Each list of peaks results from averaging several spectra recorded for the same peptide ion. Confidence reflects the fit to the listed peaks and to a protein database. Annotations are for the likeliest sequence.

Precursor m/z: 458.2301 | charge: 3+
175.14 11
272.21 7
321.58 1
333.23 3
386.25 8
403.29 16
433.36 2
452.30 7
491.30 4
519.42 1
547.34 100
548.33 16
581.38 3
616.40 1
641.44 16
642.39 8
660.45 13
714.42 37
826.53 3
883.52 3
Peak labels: 175.14: y1, 403.29: y3, 547.34: y5, 660.45: y6, 826.53: b6, 883.52: b7, 272.21: y2-NH3, 386.25: y3-NH3, 433.36: b3-H2O, 581.38: b4-NH3, 452.30: parent-H2O+++, 548.33: y5 13C
Match: RFFFDLGSNNR
Confidence: 99%
Runners-up: none
Modifications: none
Calculated monoisotopic mass: 1371.6684 Da
Matched intensity: 72%
Backbone bonds with an ion: 5 of 10

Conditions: Organism(s): Zea mays. Fragmentation: HCD. The fragment scans are low resolution (about ±0.5 m/z).